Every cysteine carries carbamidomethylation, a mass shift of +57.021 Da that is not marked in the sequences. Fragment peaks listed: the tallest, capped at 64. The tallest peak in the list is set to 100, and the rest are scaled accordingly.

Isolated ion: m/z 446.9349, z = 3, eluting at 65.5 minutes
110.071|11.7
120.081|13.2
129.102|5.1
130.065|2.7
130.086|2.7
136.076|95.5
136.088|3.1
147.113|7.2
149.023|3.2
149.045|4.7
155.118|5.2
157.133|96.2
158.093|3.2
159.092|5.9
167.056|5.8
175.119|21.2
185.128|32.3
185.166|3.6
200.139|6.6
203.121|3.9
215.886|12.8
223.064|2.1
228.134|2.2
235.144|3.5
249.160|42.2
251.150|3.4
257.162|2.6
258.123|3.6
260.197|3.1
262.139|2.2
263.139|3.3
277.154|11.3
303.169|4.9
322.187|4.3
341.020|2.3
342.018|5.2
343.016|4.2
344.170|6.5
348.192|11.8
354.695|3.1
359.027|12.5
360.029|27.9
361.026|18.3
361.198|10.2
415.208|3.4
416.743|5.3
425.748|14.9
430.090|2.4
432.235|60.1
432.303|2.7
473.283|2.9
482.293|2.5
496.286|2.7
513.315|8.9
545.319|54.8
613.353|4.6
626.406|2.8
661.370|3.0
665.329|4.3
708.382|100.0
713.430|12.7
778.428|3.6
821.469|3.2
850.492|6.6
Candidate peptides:
1) LYVIHSLPQIR, probability 99%
Modifications: none; Theoretical neutral mass: 1337.7820 Da; Matched intensity: 30%; Bond coverage: 8 of 10; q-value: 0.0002
Peaks accounted for: 110.071 (imm(H)), 136.076 (imm(Y)), 158.093 (y1-NH3), 175.119 (y1), 249.160 (a2), 257.162 (y4^2), 277.154 (b2), 416.743 (y7-H2O^2), 425.748 (y7^2), 473.283 (y8-H2O^2), 482.293 (y8^2), 496.286 (y4-NH3), 513.315 (y4), 613.353 (y10^2), 626.406 (y5), 713.430 (y6), 850.492 (y7)

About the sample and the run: Protein digestion was performed with trypsin. MS instrument: Q Exactive HF-X | fragmentation: HCD.